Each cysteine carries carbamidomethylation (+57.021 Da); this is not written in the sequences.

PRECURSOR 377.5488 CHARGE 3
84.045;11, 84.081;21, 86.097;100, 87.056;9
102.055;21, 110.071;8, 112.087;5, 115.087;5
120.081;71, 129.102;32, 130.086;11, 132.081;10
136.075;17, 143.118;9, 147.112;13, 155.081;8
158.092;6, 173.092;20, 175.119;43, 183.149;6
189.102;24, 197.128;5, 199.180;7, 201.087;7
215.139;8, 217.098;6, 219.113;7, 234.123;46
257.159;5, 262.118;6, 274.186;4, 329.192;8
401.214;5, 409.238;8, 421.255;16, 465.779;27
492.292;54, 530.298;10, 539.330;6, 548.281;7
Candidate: AELLRFPER
Confidence: high
Mods: none; Elemental formula: C51H83N15O14; Calculated monoisotopic mass: 1129.6244 Da; Precursor error: +0.2 ppm; Backbone bonds with an ion: 6 of 8; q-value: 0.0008; Species: Homo sapiens; Order taken from the database: L4-R5, P7-E8
Ion assignments:
* 84.045 = imm. E-18
* 86.097 = imm. L/I
* 102.055 = imm. E
* 112.087 = imm. R-17
* 120.081 = imm. F
* 158.092 = y1-17
* 173.092 = a2
* 175.119 = y1
* 201.087 = b2
* 401.214 = y3
* 409.238 = y6^2
* 465.779 = y7^2
* 530.298 = y8^2
* 548.281 = y4

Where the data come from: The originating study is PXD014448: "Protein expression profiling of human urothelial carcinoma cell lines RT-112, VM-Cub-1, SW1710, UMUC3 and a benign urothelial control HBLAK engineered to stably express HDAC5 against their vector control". Origin (species): Homo sapiens. Sample details: strain: HBLAK; material: cultured cells; genotype: empty vector control; health: benign urothelial; medium: CnT-Prime epithelial culture medium. The sample was digested using trypsin. How were the spectra acquired? On Q Exactive, using HCD.